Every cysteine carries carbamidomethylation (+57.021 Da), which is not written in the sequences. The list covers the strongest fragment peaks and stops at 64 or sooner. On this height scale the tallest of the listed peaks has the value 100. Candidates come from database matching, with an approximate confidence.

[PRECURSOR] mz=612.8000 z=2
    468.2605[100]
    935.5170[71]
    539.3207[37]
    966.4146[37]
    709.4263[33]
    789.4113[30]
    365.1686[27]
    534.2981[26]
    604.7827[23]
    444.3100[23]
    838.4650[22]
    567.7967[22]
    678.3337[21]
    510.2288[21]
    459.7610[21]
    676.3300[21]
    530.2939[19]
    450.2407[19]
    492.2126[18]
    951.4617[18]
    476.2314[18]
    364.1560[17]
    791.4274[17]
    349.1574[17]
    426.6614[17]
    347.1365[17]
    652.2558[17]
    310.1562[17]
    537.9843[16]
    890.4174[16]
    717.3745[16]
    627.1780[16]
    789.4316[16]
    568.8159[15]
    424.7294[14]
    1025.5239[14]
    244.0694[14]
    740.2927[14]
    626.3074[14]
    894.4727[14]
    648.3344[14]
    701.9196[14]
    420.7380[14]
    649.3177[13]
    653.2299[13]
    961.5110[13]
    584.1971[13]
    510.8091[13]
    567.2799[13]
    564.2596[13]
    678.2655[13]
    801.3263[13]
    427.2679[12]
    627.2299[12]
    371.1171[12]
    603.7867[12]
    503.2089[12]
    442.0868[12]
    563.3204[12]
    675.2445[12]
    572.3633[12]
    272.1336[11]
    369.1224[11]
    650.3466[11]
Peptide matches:
1. CEPEHQALLK: 99%
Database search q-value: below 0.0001 | Precursor neutral mass: 1223.585 Da | Termini: one end was not made by the enzyme
What each peak is:
444.3100	y4
572.3633	y5 +Q
709.4263	y6 +H
838.4650	y7 +E
935.5170	y8 +P
468.2605	y8^2+
653.2299	b5
426.6614	b7^2+ +QA
369.1224	b3-H2O
603.7867	precursor-H2O^2+
364.1560	int. PEH
450.2407	int. HQAL
492.2126	int. PEHQ
676.3300	int. PEHQAL

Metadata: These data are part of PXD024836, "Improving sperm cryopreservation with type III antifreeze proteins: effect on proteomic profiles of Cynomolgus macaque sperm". The sample: organism: Macaca fascicularis; material: sperm. Cleavage enzyme: trypsin. Acquired on timsTOF Pro.